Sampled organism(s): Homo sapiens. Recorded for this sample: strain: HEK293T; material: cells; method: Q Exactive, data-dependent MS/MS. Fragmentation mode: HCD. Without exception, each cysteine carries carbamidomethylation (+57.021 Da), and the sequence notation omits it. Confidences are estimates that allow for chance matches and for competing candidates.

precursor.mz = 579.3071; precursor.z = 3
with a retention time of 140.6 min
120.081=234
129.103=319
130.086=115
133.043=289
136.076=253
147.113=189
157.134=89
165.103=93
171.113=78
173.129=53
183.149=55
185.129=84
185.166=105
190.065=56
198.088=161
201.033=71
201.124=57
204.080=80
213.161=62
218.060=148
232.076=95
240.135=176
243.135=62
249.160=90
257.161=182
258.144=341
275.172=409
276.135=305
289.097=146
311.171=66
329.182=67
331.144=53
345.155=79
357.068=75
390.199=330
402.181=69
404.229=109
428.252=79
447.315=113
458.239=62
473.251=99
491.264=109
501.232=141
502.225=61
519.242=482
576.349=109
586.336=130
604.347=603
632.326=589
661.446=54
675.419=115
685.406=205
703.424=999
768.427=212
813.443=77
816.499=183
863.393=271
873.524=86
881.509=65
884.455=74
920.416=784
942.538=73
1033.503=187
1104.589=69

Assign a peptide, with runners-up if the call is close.
* KFQSIVIGCALEDQK | 0.99

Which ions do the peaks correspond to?
y1 = 147.113 | y2 = 275.172 | y3 = 390.199 | y4 = 519.242 | y5 = 632.326 | y7 = 863.393 | y8 = 920.416 | y9 = 1033.503 | b3 = 404.229 | b4 = 491.264 | b5 = 604.347 | b7 = 816.499 | b8 = 873.524 | b10 = 1104.589 | y1-H2O = 129.103 | y1-NH3 = 130.086 | y2-H2O = 257.161 | y2-NH3 = 258.144 | y4-H2O = 501.232 | b4-H2O = 473.251 | b5-H2O = 586.336 | b6-H2O = 685.406 | a5 = 576.349 | int AL-CO = 157.134 | int IG = 171.113 | int SI-CO = 173.129 | int AL = 185.129 | int IV-CO = 185.166 | int GC-CO = 190.065 | int SI = 201.124 | int CA-CO = 204.080 | int IV = 213.161 | int GC = 218.060 | int CA = 232.076 | int LE = 243.135 | int FQ = 276.135 | int GCA = 289.097 | int QSI-H2O = 311.171 | int QSI = 329.182 | int IGC = 331.144 | int IGCA = 402.181 | int QSIV = 428.252 | imm(F) = 120.081 | imm(C(cam)) = 133.043

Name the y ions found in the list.
y1, y2, y3, y4, y5, y7, y8 and y9.

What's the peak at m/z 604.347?
The peak at m/z 604.347 is assigned to b5, which represents the first 5 residues (KFQSI), charge 1+.